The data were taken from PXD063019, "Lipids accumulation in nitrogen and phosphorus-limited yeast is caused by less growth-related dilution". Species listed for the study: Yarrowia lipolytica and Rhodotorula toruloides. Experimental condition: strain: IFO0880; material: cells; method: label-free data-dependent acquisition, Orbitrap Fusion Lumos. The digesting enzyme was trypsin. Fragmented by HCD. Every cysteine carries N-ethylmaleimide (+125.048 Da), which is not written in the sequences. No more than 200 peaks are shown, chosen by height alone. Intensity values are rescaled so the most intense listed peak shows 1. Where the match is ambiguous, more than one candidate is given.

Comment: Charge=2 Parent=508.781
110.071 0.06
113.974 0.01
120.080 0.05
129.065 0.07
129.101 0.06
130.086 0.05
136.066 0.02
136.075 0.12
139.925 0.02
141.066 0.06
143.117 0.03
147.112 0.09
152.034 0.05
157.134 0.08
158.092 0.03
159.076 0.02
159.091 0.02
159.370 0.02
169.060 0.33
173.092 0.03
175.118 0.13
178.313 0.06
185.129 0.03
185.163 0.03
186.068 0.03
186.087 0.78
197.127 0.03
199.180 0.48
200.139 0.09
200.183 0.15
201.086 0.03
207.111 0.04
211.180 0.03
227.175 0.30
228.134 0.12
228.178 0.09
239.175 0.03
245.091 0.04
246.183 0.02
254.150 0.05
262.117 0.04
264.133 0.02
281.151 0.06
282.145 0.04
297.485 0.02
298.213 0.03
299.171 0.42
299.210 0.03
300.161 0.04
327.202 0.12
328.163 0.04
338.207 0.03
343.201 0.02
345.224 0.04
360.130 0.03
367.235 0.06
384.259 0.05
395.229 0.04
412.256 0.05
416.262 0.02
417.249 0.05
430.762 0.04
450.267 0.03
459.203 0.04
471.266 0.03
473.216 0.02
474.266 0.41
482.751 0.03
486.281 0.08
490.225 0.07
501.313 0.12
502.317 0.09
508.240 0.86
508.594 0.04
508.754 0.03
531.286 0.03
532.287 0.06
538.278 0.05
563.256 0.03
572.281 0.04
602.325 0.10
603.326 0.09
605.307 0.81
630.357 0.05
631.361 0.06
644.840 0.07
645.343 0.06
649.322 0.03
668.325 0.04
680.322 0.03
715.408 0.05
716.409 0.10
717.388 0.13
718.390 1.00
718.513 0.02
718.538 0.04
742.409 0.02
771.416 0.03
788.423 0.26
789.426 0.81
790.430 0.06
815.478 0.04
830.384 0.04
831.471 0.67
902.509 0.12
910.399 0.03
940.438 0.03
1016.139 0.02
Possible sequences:
* GQLLMGGNVK	99%
Share of listed intensity explained: 50%
Backbone bonds with an ion: 7 of 9
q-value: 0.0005
Order taken from the database: G1-Q2, G7-N8
Peak labels:
147.112: y(1)
246.183: y(2)
417.249: y(4)
474.266: y(5)
605.307: y(6)
718.390: y(7)
831.471: y(8)
186.087: b(2)
299.171: b(3)
412.256: b(4)
129.101: y(1)-H2O
130.086: y(1)-NH3
343.201: y(3)-NH3
169.060: b(2)-NH3
282.145: b(3)-NH3
395.229: b(4)-NH3
158.092: a(2)
384.259: a(4)
199.180: LL-CO internal
227.175: LL internal
328.163: GGNV internal
360.130: MGGN internal
200.183: LL-CO internal isotope
228.178: LL internal isotope